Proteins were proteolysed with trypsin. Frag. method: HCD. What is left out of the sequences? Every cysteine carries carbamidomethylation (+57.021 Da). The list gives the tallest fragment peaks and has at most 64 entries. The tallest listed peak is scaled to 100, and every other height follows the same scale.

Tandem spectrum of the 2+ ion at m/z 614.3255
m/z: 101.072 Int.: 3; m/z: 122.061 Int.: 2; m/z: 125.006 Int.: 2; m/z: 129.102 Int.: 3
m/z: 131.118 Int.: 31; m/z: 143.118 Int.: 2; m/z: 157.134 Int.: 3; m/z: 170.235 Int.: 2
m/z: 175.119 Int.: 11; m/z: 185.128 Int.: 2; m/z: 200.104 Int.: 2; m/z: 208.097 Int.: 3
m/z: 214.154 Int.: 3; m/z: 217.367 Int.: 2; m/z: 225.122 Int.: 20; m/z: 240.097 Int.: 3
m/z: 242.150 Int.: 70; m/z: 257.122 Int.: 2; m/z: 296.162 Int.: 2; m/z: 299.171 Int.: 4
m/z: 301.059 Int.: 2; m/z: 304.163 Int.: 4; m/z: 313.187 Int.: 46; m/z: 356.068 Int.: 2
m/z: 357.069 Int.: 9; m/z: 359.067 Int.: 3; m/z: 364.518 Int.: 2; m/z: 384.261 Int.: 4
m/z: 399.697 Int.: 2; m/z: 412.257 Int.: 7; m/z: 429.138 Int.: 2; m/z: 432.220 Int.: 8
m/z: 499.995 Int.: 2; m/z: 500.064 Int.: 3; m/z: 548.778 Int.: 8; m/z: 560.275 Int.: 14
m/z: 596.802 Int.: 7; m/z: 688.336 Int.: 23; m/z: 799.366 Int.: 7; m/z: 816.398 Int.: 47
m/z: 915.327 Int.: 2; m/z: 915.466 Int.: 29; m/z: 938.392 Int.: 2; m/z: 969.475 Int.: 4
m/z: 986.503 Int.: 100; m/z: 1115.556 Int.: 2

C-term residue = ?
R (arginine).

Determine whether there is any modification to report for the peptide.
The answer is no.

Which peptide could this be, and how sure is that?
LQAVQQQQER (prob. 99%)

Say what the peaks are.
* 101.072 = imm. Q
* 175.119 = y_1
* 200.104 = internal QA
* 214.154 = a_2
* 225.122 = b_2-NH3
* 242.150 = b_2
* 296.162 = b_3-NH3
* 299.171 = internal QAV
* 304.163 = y_2
* 313.187 = b_3
* 384.261 = a_4
* 399.697 = y_6-H2O++
* 412.257 = b_4
* 432.220 = y_3
* 548.778 = y_9-H2O++
* 560.275 = y_4
* 688.336 = y_5
* 799.366 = y_6-NH3
* 816.398 = y_6
* 915.466 = y_7
* 969.475 = y_8-NH3
* 986.503 = y_8

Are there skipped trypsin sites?
There are none.

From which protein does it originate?
Fas-binding factor 1 (FBF1, Q8TES7), residues 1009 to 1018.

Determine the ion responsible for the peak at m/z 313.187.
That peak, m/z 313.187, is b_3: the first 3 residues (LQA), charge 1+.